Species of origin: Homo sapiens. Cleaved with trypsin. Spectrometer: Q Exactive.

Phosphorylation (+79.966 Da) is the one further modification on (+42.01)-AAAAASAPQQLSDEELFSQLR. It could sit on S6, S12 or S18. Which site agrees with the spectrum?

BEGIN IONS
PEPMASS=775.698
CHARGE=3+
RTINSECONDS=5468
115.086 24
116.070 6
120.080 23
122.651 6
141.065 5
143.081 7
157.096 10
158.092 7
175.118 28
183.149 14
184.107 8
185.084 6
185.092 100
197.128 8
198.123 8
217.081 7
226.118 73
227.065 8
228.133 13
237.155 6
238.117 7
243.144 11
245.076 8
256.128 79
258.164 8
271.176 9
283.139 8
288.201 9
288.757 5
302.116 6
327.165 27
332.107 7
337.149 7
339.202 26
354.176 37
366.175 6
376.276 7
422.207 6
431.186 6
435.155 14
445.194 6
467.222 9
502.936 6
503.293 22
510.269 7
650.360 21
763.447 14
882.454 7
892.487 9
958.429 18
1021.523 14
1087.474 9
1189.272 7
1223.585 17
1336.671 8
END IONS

Answer: S6 ((+42.01)-AAAAAS(+79.97)APQQLSDEELFSQLR). The observation of y10 at 1223.585 and y11 at 1336.671 is consistent with S6 and inconsistent with S12. y4 at 503.293, y5 at 650.360 and y10 at 1223.585 can be matched with the modification on S6, but not with it on S18.

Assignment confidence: 0.99
Fragment assignments: internal AA-CO = 115.086 | F immonium = 120.080 | internal AA = 143.081 | a2 = 157.096 | y1-NH3 = 158.092 | y1 = 175.118 | b2 = 185.092 | internal PQ-CO = 198.123 | internal DE-CO = 217.081 | internal PQ = 226.118 | internal DE-H2O = 227.065 | a3 = 228.133 | b3-H2O = 238.117 | y4-H2O^2+ = 243.144 | internal DE = 245.076 | b3 = 256.128 | y2-NH3 = 271.176 | y2 = 288.201 | b4 = 327.165 | internal SDE = 332.107 | internal PQQ = 354.176 | internal LSDE = 445.194 | b6-H3PO4 = 467.222 | y4 = 503.293 | y5 = 650.360 | y6 = 763.447 | y7 = 892.487 | y8 = 1021.523 | y10 = 1223.585 | y11 = 1336.671